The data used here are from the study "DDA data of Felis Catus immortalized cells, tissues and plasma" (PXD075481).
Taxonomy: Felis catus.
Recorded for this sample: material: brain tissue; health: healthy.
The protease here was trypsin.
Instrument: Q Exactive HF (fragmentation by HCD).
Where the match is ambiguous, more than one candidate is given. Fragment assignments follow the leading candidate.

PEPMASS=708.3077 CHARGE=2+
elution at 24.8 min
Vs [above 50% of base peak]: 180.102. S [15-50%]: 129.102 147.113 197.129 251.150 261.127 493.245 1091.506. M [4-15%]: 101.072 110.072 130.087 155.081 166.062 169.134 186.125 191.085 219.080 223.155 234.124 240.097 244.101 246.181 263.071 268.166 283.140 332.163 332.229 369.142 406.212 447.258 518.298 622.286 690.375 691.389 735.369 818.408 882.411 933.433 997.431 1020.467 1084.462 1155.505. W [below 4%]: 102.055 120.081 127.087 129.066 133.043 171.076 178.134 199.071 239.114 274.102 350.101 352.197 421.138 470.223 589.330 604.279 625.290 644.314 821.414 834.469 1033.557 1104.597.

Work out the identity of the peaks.
* 102.06 = imm E
* 129.10 = y1-18
* 130.09 = y1-17
* 133.04 = imm C(cam)
* 147.11 = y1
* 197.13 = b2-64
* 246.18 = y2
* 261.13 = b2
* 268.17 = b3-64
* 274.10 = internal ASD
* 332.16 = b3
* 350.10 = internal SDM(ox)
* 406.21 = y3
* 421.14 = internal M(ox)ASD
* 470.22 = b5-64
* 493.25 = y4
* 604.28 = y5-18
* 622.29 = y5
* 735.37 = y6
* 818.41 = y7-64
* 882.41 = y7
* 933.43 = y8-64
* 997.43 = y8
* 1020.47 = y9-64
* 1084.46 = y9
* 1091.51 = y10-64
* 1155.51 = y10

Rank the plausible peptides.
LM(ox)ASDM(ox)IESC(cam)VK - 99%